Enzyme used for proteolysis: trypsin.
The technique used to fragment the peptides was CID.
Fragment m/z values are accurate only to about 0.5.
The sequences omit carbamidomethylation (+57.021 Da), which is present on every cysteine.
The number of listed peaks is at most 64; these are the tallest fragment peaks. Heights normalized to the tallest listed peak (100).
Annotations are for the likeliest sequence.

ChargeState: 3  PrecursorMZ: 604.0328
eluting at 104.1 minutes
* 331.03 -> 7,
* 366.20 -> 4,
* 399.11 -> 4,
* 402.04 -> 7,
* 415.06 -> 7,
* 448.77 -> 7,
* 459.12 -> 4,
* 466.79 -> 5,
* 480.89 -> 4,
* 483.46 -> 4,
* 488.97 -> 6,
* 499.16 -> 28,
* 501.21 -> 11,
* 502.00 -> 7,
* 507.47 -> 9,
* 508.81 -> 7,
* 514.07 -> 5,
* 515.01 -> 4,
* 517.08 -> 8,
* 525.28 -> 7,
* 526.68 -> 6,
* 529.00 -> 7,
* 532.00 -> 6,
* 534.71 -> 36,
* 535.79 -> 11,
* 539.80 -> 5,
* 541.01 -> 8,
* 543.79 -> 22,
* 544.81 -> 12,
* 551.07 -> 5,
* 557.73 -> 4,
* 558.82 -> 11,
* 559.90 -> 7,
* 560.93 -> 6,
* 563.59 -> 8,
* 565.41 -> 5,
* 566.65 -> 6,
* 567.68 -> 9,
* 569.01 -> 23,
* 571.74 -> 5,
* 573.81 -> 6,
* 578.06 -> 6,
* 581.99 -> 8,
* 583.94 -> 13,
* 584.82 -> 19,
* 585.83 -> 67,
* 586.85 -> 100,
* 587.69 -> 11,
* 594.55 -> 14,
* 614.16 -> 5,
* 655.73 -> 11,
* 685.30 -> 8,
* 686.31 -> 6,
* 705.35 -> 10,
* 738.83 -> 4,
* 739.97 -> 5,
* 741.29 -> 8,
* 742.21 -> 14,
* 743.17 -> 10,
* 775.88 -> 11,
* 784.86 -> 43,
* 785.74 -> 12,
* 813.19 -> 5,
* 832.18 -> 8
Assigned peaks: [(501.21, "y(5)"), (685.30, "y(7) +AI"), (742.21, "y(8) +G"), (784.86, "y(16) 2+"), (499.16, "b(9) 2+"), (534.71, "b(10) 2+ +A"), (655.73, "b(13) 2+ +GAI"), (705.35, "b(14) 2+ +V"), (775.88, "b(16) 2+ or y(16)-H2O 2+")]
Matches: {"IQPVFVVDVAGAIVAALK": 0.99}
Mods: none
Calculated mass: 1809.0764 Da
Precursor error: +0.1 ppm
Explained intensity: 23%
Bond coverage: 6 of 17
Residues the ladder does not order: I1-Q2, P3-V9, A12-I13, A15-K18